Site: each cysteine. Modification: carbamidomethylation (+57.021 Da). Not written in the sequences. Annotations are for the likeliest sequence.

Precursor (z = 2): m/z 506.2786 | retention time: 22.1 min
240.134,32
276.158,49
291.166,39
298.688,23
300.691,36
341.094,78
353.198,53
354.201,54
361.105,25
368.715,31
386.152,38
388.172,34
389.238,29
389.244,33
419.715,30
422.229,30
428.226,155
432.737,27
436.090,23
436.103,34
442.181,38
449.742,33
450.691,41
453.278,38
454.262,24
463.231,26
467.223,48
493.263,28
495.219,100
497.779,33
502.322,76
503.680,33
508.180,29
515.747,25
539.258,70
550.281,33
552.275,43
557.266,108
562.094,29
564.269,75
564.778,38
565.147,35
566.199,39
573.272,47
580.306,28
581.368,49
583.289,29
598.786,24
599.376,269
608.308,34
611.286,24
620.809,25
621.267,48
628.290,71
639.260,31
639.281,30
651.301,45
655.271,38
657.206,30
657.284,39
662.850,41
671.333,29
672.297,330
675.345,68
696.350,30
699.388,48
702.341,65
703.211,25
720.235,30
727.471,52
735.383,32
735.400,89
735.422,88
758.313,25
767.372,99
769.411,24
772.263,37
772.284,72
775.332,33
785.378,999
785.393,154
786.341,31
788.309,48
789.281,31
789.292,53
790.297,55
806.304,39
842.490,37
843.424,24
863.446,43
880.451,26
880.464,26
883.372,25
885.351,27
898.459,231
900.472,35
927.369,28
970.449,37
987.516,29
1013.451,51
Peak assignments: 291.17 = y3; 428.23 = y4; 557.27 = y5; 672.30 = y6; 785.38 = y7; 898.46 = y8; 449.74 = y8²⁺; 539.26 = y5-H2O; 655.27 = y6-NH3; 767.37 = y7-H2O; 880.45 = y8-H2O; 495.22 = IDEH internal
ID: IIIDEHSGK (secure, 99%)
Modified residues: none | Molecular formula: C44H74N12O15 | Theoretical neutral mass: 1010.5397 Da | Backbone bonds with an ion: 6 of 8 | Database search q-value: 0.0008 | From protein: Zinc ribbon domain protein (D1631_13110, A0A3M7TI79) | Taxon: Chryseobacterium nematophagum | Observed mass: 1010.543 Da

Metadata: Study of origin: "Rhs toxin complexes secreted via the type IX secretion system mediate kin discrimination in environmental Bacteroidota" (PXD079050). Taxonomy: Chryseobacterium nematophagum. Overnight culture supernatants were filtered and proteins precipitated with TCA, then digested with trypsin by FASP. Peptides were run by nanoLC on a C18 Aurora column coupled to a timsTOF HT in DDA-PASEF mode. Recorded for this sample: material: culture supernatant (secreted proteins); time: overnight culture; extract: TCA precipitation. Protease: trypsin. Measurements were performed with timsTOF HT as the instrument.